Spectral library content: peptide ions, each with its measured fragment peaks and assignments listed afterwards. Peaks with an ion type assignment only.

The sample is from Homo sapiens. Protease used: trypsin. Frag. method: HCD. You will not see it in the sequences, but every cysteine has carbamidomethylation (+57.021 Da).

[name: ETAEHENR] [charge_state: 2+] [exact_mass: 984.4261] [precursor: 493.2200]
> 84.045/155 = imm E-H2O
> 102.056/497 = a1
> 110.072/429 = imm H
> 112.088/281 = imm R-NH3
> 173.093/151 = TA internal
> 175.120/353 = y1
> 203.102/174 = a2
> 213.088/373 = b2-H2O
> 278.136/716 = y4++
> 284.125/132 = b3-H2O
> 289.161/516 = y2
> 333.654/386 = y5-H2O++
> 342.656/172 = y5++
> 378.176/365 = y6++
> 418.207/545 = y3
> 428.701/286 = y7++
> 484.215/879 = precursor-H2O++
> 555.264/999 = y4
> 684.305/365 = y5
> 755.339/357 = y6
Confidence: 99%

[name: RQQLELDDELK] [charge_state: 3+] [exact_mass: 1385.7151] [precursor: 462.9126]
> 101.072/153 = imm Q
> 102.056/393 = imm E
> 112.087/98 = imm R-NH3
> 129.103/430 = y1-H2O
> 130.087/205 = y1-NH3
> 147.113/344 = y1
> 207.117/236 = b3++
> 231.062/92 = DD internal
> 245.078/114 = DE internal
> 260.197/238 = y2
> 285.168/255 = b2
> 360.104/169 = DDE internal
> 371.232/98 = y3-H2O
> 385.232/163 = a3
> 413.226/999 = b3
> 473.188/132 = ELDD internal
> 498.316/238 = a4
> 504.269/173 = y4
> 526.311/396 = b4
> 619.295/376 = y5
> 627.361/112 = a5
> 655.354/338 = b5
> 732.379/410 = y6
> 843.414/127 = y7-H2O
> 861.423/145 = y7
Confidence: 99%